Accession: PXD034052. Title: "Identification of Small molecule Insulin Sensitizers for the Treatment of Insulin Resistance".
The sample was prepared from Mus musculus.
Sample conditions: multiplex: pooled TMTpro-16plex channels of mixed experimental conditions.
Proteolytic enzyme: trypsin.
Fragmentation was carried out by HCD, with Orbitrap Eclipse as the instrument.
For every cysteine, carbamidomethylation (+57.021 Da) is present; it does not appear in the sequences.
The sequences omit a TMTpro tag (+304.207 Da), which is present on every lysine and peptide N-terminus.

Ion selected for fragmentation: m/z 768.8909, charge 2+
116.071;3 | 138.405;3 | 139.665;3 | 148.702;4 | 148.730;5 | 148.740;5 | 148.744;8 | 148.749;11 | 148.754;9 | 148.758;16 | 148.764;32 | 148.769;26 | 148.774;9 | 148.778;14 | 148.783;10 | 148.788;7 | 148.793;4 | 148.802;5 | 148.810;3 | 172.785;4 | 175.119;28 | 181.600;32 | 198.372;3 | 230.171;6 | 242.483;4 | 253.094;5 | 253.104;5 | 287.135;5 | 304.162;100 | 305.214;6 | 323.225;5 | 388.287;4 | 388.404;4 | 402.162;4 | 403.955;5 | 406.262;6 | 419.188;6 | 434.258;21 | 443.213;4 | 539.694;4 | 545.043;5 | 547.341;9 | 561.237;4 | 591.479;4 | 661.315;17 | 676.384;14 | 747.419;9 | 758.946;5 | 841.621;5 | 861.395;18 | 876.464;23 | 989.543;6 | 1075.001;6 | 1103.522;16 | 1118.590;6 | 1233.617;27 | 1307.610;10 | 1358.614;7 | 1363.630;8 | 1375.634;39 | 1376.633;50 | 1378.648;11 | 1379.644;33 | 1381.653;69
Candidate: ELEAELEDER 0.99
Error: +2.1 ppm | Explained intensity: 39% | Measured neutral mass: 1535.767 Da | Order taken from the database: none
Ions assigned:
116.071;3 <?> | 138.405;3 <?> | 139.665;3 <?> | 148.702;4 <?> | 148.730;5 <?> | 148.740;5 <?> | 148.744;8 <?> | 148.749;11 <?> | 148.754;9 <?> | 148.758;16 <?> | 148.764;32 <?> | 148.769;26 <?> | 148.774;9 <?> | 148.778;14 <?> | 148.783;10 <?> | 148.788;7 <?> | 148.793;4 <?> | 148.802;5 <?> | 148.810;3 <?> | 172.785;4 <?> | 175.119;28 <y1> | 181.600;32 <?> | 198.372;3 <?> | 230.171;6 <?> | 242.483;4 <?> | 253.094;5 <?> | 253.104;5 <?> | 287.135;5 <y2-17> | 304.162;100 <y2> | 305.214;6 <intact tag> | 323.225;5 <?> | 388.287;4 <?> | 388.404;4 <?> | 402.162;4 <y3-17> | 403.955;5 <?> | 406.262;6 <a1> | 419.188;6 <y3> | 434.258;21 <b1> | 443.213;4 <LEAE internal> | 539.694;4 <?> | 545.043;5 <?> | 547.341;9 <b2> | 561.237;4 <?> | 591.479;4 <?> | 661.315;17 <y5> | 676.384;14 <b3> | 747.419;9 <b4> | 758.946;5 <?> | 841.621;5 <?> | 861.395;18 <y7> | 876.464;23 <b5> | 989.543;6 <b6> | 1075.001;6 <?> | 1103.522;16 <y9> | 1118.590;6 <b7> | 1233.617;27 <b8> | 1307.610;10 <?> | 1358.614;7 <?> | 1363.630;8 <?> | 1375.634;39 <?> | 1376.633;50 <?> | 1378.648;11 <?> | 1379.644;33 <?> | 1381.653;69 <?>